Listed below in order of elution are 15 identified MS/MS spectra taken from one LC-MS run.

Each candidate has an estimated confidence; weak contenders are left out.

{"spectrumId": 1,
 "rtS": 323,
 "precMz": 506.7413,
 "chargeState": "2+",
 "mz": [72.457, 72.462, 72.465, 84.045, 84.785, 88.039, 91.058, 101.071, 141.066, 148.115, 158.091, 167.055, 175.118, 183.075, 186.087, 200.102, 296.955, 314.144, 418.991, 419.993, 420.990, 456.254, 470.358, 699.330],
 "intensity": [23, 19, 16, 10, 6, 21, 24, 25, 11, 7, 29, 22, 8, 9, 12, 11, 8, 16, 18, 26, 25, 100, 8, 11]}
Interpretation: NAQAGDPSPR [90%]
PTMs: none
Chemical formula: C40H65N15O16
Calculated monoisotopic mass: 1011.4734 Da
Mass error: -5.3 ppm
Matched intensity: 47%
Bond coverage: 4 of 9
Observed mass: 1011.468 Da
Peak labels:
- Imm-Q-NH3, 84.045
- Imm-D, 88.039
- Imm-Q, 101.071
- a2, 158.091
- y1, 175.118
- b2, 186.087
- b3, 314.144
- y4, 456.254

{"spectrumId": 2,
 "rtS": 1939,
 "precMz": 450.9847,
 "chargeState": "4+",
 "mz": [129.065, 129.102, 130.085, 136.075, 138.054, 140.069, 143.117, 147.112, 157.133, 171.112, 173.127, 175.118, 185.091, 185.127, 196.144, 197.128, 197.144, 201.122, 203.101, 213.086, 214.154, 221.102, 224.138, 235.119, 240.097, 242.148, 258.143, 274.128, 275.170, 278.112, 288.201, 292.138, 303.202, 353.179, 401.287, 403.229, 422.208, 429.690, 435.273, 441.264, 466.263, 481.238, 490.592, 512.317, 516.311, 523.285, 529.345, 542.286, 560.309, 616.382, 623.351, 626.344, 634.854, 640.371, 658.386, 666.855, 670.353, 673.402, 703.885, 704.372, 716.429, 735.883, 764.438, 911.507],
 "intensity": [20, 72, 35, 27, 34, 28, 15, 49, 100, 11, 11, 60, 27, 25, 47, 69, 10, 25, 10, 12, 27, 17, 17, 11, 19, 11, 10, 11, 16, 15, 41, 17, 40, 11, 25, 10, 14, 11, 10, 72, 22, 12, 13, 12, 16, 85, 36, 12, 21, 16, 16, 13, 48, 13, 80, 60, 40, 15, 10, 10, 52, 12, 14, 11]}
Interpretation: IAM[Oxidation]HPSRPNVLFM[Oxidation]QK [90%]
PTMs: oxidation on M3 and oxidation on M13
Chemical formula: C79H129N23O21S2
Calculated monoisotopic mass: 1799.9175 Da
Mass error: -4.3 ppm
Matched intensity: 25%
Bond coverage: 6 of 14
Observed mass: 1799.910 Da
Peak labels:
- y1-H2O, 129.102
- y1-NH3, 130.085
- y1, 147.112
- a2, 157.133
- b2, 185.127
- y2-NH3, 258.143
- y2, 275.170
- y3, 422.208
- y12+++, 490.592
- y11-CH4SO++, 634.854
- y11++, 666.855

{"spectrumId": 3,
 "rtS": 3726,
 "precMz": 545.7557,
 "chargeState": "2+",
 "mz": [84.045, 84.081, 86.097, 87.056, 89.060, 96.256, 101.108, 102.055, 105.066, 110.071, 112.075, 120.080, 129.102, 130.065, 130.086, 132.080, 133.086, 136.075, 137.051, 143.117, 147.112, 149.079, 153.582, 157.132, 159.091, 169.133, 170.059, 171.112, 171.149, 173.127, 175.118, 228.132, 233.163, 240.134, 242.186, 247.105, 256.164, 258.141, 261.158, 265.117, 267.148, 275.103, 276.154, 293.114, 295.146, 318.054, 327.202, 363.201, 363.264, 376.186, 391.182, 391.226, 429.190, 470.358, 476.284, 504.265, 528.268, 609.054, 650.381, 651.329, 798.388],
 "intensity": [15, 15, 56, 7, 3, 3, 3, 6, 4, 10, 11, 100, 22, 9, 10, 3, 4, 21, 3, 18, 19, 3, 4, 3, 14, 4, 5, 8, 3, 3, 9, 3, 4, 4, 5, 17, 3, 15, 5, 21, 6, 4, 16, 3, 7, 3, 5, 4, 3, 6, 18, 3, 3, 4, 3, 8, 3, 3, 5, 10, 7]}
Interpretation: EYFFIDEK [99%]
PTMs: none
Chemical formula: C53H71N9O16
Calculated monoisotopic mass: 1089.5019 Da
Mass error: -4.6 ppm
Matched intensity: 64%
Bond coverage: 6 of 7
Observed mass: 1089.497 Da
Peak labels:
- Imm-E-H2O, 84.045
- Imm-K-NH3, 84.081
- Imm-L/I, 86.097
- Imm-K, 101.108
- a1, 102.055
- Imm-F, 120.080
- y1-H2O, 129.102
- y1-NH3, 130.086
- Imm-Y, 136.075
- y1, 147.112
- internal-FI-CO, 233.163
- y2-H2O, 258.141
- internal-FI, 261.158
- a2, 265.117
- b2-H2O, 275.103
- y2, 276.154
- b2, 293.114
- internal-FID, 376.186
- y3, 391.182
- y4, 504.265
- y5, 651.329
- y6, 798.388

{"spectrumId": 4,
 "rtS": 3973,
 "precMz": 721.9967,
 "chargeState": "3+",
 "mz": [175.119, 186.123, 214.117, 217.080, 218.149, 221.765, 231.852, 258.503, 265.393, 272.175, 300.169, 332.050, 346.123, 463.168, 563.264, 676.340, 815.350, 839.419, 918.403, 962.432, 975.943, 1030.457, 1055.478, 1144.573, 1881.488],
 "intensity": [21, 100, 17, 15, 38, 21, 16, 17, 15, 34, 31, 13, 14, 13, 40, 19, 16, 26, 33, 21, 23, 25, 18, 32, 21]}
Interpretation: NVENDRYAFSEYISEEAK [90%]
PTMs: none
Chemical formula: C94H138N24O35
Calculated monoisotopic mass: 2162.9756 Da
Mass error: -3.4 ppm
Matched intensity: 52%
Bond coverage: 7 of 17
Observed mass: 2162.968 Da
Peak labels:
- a2, 186.123
- b2, 214.117
- internal-SE, 217.080
- y2, 218.149
- internal-SEE, 346.123
- y5, 563.264
- y6, 676.340
- y7, 839.419
- b8, 962.432
- y16++, 975.943
- y9, 1055.478

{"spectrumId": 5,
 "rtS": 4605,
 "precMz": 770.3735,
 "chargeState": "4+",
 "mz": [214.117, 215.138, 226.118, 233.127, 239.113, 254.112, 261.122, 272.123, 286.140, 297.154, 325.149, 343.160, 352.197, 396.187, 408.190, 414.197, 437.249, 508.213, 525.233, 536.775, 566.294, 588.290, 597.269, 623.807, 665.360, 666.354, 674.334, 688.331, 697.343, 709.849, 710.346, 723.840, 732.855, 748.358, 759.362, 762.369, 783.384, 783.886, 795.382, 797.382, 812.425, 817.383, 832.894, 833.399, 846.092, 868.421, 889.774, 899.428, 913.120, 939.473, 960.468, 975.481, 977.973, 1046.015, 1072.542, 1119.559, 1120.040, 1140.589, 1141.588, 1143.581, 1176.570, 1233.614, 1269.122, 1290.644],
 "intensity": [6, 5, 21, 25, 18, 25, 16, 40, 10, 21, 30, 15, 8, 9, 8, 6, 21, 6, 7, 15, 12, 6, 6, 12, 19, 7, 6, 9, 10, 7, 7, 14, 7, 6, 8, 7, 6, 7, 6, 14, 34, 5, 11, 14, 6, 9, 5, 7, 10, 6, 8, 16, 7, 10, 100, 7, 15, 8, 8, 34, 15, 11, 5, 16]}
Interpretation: EAAAAEALNFHRPGSEHFAPYFVEYVR [99%]
PTMs: none
Chemical formula: C142H200N38O40
Calculated monoisotopic mass: 3077.4784 Da
Mass error: -4.4 ppm
Matched intensity: 61%
Bond coverage: 16 of 26
Observed mass: 3077.465 Da
Peak labels:
- internal-AAA, 214.117
- internal-PY-CO, 233.127
- b3-H2O, 254.112
- internal-PY, 261.122
- b3, 272.123
- b4-H2O, 325.149
- b4, 343.160
- b5-H2O, 396.187
- internal-PYF, 408.190
- b5, 414.197
- y3, 437.249
- internal-PGSEH, 508.213
- b6-H2O, 525.233
- y8++, 536.775
- y4, 566.294
- y5, 665.360
- b14-NH3++, 709.849
- b14-NH3++ 13C, 710.346
- y6, 812.425
- b16-H2O++, 817.383
- y21+++, 846.092
- y15++, 899.428
- y7, 975.481
- y17++, 1046.015
- y8, 1072.542
- y18++, 1119.559
- y9, 1143.581
- y19++, 1176.570
- y10, 1290.644

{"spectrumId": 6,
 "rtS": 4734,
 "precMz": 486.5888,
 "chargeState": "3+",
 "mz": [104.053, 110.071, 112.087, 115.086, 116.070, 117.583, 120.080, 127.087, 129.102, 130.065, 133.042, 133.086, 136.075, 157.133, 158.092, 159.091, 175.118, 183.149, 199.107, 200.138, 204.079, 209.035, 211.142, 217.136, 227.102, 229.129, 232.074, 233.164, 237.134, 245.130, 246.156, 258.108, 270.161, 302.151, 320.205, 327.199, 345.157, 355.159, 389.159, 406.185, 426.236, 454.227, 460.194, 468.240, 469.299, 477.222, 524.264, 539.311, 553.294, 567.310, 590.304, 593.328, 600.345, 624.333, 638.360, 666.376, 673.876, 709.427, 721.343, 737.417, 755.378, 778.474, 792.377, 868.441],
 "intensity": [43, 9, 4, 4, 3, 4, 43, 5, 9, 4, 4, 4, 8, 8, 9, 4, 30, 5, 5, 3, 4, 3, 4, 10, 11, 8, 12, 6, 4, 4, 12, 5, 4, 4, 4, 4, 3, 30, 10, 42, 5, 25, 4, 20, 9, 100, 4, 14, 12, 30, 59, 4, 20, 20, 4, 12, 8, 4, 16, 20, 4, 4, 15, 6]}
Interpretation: IPEQVVAMLAC[Carbamidomethyl]AR [99%]
PTMs: carbamidomethylation on C11
Chemical formula: C62H108N18O18S2
Calculated monoisotopic mass: 1456.7530 Da
Mass error: -5.8 ppm
Matched intensity: 74%
Bond coverage: 10 of 12
Observed mass: 1456.745 Da
Peak labels:
- Imm-M, 104.053
- Imm-R-NH3, 112.087
- Imm-C(cam), 133.042
- y1-NH3, 158.092
- y1, 175.118
- a2, 183.149
- internal-PE-CO, 199.107
- internal-AC[Carbamidomethyl]-CO, 204.079
- b2, 211.142
- internal-ML-CO, 217.136
- internal-PE, 227.102
- y2-NH3, 229.129
- internal-AC[Carbamidomethyl], 232.074
- internal-ML, 245.130
- y2, 246.156
- internal-EQ, 258.108
- internal-VAM, 302.151
- internal-QVV, 327.199
- internal-LAC[Carbamidomethyl], 345.157
- internal-PEQ, 355.159
- y3-NH3, 389.159
- y3, 406.185
- internal-PEQV, 454.227
- y4-NH3, 460.194
- b4, 468.240
- y4, 477.222
- internal-PEQVV, 553.294
- b5, 567.310
- y5, 590.304
- internal-PEQVVA, 624.333
- b6, 666.376
- y6, 721.343
- b7, 737.417
- y7, 792.377
- b8, 868.441

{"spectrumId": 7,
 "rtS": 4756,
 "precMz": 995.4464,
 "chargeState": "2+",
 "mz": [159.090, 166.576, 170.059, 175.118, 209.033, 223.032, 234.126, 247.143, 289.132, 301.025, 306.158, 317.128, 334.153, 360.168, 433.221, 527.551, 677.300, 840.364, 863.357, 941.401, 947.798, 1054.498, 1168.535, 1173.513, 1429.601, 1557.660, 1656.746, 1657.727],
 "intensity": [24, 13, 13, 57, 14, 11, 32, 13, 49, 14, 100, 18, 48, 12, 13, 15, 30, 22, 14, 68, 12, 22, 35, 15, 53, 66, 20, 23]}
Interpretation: WFVGATC[Carbamidomethyl]NITYNC[Carbamidomethyl]LDR [99%]
PTMs: carbamidomethylation on C7 and carbamidomethylation on C13
Chemical formula: C87H128N24O26S2
Calculated monoisotopic mass: 1988.8873 Da
Mass error: -4.5 ppm
Matched intensity: 69%
Bond coverage: 9 of 15
Observed mass: 1988.878 Da
Peak labels:
- Imm-W, 159.090
- y1, 175.118
- internal-FV, 247.143
- a2, 306.158
- b2, 334.153
- b3, 433.221
- y5, 677.300
- y6, 840.364
- y7, 941.401
- y8, 1054.498
- y9, 1168.535
- y11, 1429.601
- y13, 1557.660
- y14, 1656.746

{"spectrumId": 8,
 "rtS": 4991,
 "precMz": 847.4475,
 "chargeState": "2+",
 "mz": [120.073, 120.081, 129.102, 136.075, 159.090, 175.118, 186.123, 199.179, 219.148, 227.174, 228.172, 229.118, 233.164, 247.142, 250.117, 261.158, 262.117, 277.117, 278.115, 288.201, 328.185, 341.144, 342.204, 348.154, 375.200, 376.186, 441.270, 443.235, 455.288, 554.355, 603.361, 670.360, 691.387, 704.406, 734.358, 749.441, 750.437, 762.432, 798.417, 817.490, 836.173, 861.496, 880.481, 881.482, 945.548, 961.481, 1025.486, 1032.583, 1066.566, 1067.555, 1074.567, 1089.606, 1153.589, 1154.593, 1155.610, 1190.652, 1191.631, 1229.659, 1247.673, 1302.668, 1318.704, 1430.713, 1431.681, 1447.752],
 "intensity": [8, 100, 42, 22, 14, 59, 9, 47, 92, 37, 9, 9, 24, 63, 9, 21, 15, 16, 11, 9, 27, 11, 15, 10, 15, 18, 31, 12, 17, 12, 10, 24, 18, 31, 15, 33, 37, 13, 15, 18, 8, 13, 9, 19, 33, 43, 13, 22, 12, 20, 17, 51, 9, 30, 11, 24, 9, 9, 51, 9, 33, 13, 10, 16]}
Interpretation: VFEAGTGSGALTMALLR [99%]
PTMs: none
Chemical formula: C74H124N20O23S
Calculated monoisotopic mass: 1692.8869 Da
Mass error: -3.8 ppm
Matched intensity: 51%
Bond coverage: 12 of 16
Observed mass: 1692.880 Da
Peak labels:
- Imm-F, 120.081
- y1, 175.118
- internal-LL-CO, 199.179
- a2, 219.148
- internal-LL, 227.174
- b2, 247.142
- internal-FE, 277.117
- y2, 288.201
- internal-FEA, 348.154
- b3, 376.186
- y5, 603.361
- y6, 704.406
- y7, 817.490
- y9, 945.548
- y10, 1032.583
- y11, 1089.606
- y12, 1190.652
- y13-H2O, 1229.659
- y13, 1247.673
- y14, 1318.704
- y15-NH3, 1430.713
- y15, 1447.752
Another precursor seems to contribute: IFNYSWMPLNLHR, 2+, precursor 845.92. Ions: b2 261.158, b3 375.200, y6 749.441, y7 880.481, y9 1153.589

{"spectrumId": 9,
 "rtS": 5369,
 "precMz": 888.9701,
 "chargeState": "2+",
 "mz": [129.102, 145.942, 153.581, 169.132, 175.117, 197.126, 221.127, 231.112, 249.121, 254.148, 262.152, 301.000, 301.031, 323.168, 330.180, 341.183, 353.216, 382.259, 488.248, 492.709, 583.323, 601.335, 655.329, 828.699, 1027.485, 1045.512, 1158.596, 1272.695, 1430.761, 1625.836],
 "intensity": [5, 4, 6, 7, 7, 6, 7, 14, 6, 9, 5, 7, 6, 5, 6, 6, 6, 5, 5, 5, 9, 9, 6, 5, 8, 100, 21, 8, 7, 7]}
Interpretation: FTVGTLIPVISEEESR [90%]
PTMs: none
Chemical formula: C79H129N19O27
Calculated monoisotopic mass: 1775.9305 Da
Mass error: -2.7 ppm
Matched intensity: 67%
Bond coverage: 5 of 15
Observed mass: 1775.926 Da
Peak labels:
- internal-PV-CO, 169.132
- y1, 175.117
- internal-PV, 197.126
- a2, 221.127
- b2-H2O, 231.112
- b2, 249.121
- y2, 262.152
- b3-H2O, 330.180
- b5-H2O, 488.248
- b6-H2O, 601.335
- internal-PVISEE, 655.329
- y9-H2O, 1027.485
- y9, 1045.512
- y10, 1158.596

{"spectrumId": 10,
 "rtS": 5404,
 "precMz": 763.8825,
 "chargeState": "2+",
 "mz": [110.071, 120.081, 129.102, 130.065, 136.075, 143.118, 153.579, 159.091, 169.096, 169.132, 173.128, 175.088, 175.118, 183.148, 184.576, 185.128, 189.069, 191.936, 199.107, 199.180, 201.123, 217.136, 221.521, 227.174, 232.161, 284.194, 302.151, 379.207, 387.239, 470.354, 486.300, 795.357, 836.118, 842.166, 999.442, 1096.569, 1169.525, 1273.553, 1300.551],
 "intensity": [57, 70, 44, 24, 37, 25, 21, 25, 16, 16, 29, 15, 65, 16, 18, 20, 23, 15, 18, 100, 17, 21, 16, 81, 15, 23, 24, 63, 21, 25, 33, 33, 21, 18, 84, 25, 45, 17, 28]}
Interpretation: ILMGLGFTEADFGR [90%]
PTMs: none
Chemical formula: C69H107N17O20S
Calculated monoisotopic mass: 1525.7599 Da
Mass error: -6.2 ppm
Matched intensity: 41%
Bond coverage: 5 of 13
Observed mass: 1525.750 Da
Peak labels:
- Imm-F, 120.081
- y1, 175.118
- a2, 199.180
- b2, 227.174
- internal-LMG, 302.151
- y3, 379.207
- y7, 795.357
- y9, 999.442

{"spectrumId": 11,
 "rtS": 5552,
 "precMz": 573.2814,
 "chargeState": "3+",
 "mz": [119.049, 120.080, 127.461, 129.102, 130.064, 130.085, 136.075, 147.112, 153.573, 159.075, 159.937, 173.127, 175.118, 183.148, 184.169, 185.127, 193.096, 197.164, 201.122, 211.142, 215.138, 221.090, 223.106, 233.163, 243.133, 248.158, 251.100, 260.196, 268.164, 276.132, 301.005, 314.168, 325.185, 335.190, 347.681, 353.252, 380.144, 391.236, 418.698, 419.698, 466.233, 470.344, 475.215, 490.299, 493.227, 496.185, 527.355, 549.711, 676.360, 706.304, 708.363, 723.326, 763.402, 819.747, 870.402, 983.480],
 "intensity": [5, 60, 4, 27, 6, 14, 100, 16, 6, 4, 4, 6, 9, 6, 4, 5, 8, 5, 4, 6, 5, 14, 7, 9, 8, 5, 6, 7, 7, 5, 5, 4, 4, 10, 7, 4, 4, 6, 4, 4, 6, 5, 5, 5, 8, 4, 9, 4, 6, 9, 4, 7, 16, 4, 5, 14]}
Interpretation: ISYELELFQEMSTK [99%]
PTMs: none
Chemical formula: C77H120N16O26S
Calculated monoisotopic mass: 1716.8280 Da
Mass error: -3.3 ppm
Matched intensity: 62%
Bond coverage: 9 of 13
Observed mass: 1716.822 Da
Peak labels:
- Imm-F, 120.080
- y1-H2O, 129.102
- y1-NH3, 130.085
- Imm-Y, 136.075
- y1, 147.112
- a2, 173.127
- b2, 201.122
- internal-EL-CO, 215.138
- internal-SY-CO, 223.106
- internal-EL, 243.133
- y2, 248.158
- internal-SY, 251.100
- internal-FQ, 276.132
- y3, 335.190
- internal-SYE, 380.144
- y4, 466.233
- b4-H2O, 475.215
- b4, 493.227
- y6-NH3, 706.304
- y6, 723.326
- y7, 870.402
- y8, 983.480

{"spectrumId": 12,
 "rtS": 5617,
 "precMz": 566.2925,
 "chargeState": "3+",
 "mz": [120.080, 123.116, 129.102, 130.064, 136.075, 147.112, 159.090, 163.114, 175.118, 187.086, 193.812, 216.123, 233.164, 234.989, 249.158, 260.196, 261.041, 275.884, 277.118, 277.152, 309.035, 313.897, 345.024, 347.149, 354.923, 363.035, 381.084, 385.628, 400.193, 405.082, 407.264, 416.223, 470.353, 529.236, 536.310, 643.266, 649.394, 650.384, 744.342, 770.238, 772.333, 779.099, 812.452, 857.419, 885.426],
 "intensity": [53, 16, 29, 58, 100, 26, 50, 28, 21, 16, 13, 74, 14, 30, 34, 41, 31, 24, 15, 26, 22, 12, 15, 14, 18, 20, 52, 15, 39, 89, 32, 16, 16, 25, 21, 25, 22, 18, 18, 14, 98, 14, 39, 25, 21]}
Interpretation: RQDEWGIYLEFLK [99%]
PTMs: none
Chemical formula: C80H117N19O22
Calculated monoisotopic mass: 1695.8621 Da
Mass error: -3.8 ppm
Matched intensity: 51%
Bond coverage: 9 of 12
Observed mass: 1695.856 Da
Peak labels:
- Imm-F, 120.080
- y1-H2O, 129.102
- Imm-Y, 136.075
- y1, 147.112
- Imm-W, 159.090
- internal-IY-CO, 249.158
- y2, 260.196
- internal-EF, 277.118
- internal-IY, 277.152
- b3, 400.193
- y3, 407.264
- b4, 529.236
- y4, 536.310
- y5, 649.394
- a6, 744.342
- b6, 772.333
- y6, 812.452
- a7, 857.419
- b7, 885.426

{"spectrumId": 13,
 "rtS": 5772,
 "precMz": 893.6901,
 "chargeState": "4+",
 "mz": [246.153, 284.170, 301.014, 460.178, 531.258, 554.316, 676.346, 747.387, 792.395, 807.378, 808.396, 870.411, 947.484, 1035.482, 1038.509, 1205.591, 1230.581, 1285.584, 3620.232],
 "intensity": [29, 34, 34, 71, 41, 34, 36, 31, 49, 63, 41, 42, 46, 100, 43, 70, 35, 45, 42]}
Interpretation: GVLFHC[Carbamidomethyl]DATQGVGKIPVNVQDMGIDLMSFSAHK [90%]
PTMs: carbamidomethylation on C6
Chemical formula: C156H247N43O47S3
Calculated monoisotopic mass: 3570.7422 Da
Mass error: -3.0 ppm
Matched intensity: 54%
Bond coverage: 9 of 32
Observed mass: 3570.731 Da
Peak labels:
- y2, 284.170
- b5, 554.316
- y6, 676.346
- b15++, 792.395
- y7, 807.378
- b18++, 947.484
- y9, 1035.482
- y11, 1205.591
- b12, 1285.584

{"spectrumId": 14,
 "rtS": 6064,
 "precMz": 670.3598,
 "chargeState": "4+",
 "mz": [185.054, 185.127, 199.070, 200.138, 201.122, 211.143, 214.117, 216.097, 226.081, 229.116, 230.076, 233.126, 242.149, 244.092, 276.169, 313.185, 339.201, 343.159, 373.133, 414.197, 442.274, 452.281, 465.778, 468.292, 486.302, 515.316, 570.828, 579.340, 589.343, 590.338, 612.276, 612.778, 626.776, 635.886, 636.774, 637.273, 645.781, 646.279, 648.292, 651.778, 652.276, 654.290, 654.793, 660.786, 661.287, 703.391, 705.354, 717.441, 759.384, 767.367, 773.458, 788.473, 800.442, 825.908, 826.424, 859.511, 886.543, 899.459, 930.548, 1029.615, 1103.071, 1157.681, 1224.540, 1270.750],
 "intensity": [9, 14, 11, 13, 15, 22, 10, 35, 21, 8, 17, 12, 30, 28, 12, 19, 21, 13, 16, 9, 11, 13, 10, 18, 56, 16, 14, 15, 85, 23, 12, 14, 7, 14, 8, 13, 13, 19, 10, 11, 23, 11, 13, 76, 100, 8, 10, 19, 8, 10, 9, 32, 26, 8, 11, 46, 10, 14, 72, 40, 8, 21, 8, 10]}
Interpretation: NEEFKTFVNDLALQVAAAKPAFVR [99%]
PTMs: none
Chemical formula: C123H192N32O35
Calculated monoisotopic mass: 2677.4228 Da
Mass error: -4.7 ppm
Matched intensity: 52%
Bond coverage: 12 of 23
Observed mass: 2677.410 Da
Peak labels:
- internal-LA, 185.127
- internal-AK, 200.138
- internal-DL-CO, 201.122
- internal-VN, 214.117
- a2, 216.097
- b2-H2O, 226.081
- internal-DL, 229.116
- internal-ND, 230.076
- internal-LQ, 242.149
- b2, 244.092
- internal-FK, 276.169
- internal-ALQ, 313.185
- internal-NDL, 343.159
- b3, 373.133
- internal-NDLA, 414.197
- y9++, 465.778
- y10++, 515.316
- y11-NH3++, 570.828
- y11++, 579.340
- y5, 589.343
- b10++, 612.778
- y12++, 635.886
- b5, 648.292
- y6, 717.441
- y7, 788.473
- y8, 859.511
- y9, 930.548
- y10, 1029.615
- y11, 1157.681
- b10, 1224.540
- y12, 1270.750

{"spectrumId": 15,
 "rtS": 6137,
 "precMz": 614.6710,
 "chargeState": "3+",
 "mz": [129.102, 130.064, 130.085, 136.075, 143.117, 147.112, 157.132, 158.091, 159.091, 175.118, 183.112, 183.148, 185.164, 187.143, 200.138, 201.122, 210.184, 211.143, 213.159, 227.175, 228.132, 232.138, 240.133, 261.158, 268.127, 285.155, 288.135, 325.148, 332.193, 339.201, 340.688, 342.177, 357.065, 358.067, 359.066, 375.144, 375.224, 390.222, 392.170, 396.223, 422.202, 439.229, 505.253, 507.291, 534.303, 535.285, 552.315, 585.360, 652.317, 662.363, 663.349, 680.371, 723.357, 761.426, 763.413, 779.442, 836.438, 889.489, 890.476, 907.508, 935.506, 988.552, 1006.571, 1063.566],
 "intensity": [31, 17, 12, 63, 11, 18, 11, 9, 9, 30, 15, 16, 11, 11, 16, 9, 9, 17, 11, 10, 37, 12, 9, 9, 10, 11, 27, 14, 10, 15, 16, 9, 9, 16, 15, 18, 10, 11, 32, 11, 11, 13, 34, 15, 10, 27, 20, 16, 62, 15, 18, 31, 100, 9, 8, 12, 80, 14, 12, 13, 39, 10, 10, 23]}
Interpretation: QGVGPLQVQVLAFLC[Carbamidomethyl]GR [99%]
PTMs: carbamidomethylation on C15
Chemical formula: C82H136N24O22S
Calculated monoisotopic mass: 1840.9982 Da
Mass error: -3.8 ppm
Matched intensity: 69%
Bond coverage: 14 of 16
Observed mass: 1840.991 Da
Peak labels:
- a2, 158.091
- y1, 175.118
- internal-PL-CO, 183.148
- internal-VL-CO, 185.164
- internal-QV-CO, 200.138
- internal-PL, 211.143
- internal-VL, 213.159
- internal-QV, 228.132
- y2, 232.138
- internal-FL, 261.158
- b3-NH3, 268.127
- b3, 285.155
- b4-NH3, 325.148
- internal-LAF, 332.193
- internal-PLQ, 339.201
- b4, 342.177
- y3-NH3, 375.144
- y3, 392.170
- internal-GPLQ, 396.223
- b5-NH3, 422.202
- b5, 439.229
- y4, 505.253
- b6-H2O, 534.303
- b6-NH3, 535.285
- b6, 552.315
- y5, 652.317
- b7-H2O, 662.363
- b7-NH3, 663.349
- b7, 680.371
- y6, 723.357
- b8-H2O, 761.426
- b8, 779.442
- y7, 836.438
- b9-H2O, 889.489
- b9-NH3, 890.476
- b9, 907.508
- y8, 935.506
- b10-H2O, 988.552
- b10, 1006.571
- y9, 1063.566

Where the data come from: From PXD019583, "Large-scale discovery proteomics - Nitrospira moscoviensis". Taxon: Nitrospira moscoviensis. Experimental condition: run type: fraction series; strain: M-1; genome: NZ_CP011801.1; material: cells; medium: NOB mineral salts medium with nitrite; setting: membrane bioreactor, steady state; extract: soluble protein fraction, high pH reversed-phase fractionated; fraction: high pH fraction 8. The peptides result from digestion with trypsin. Recorded on Q Exactive.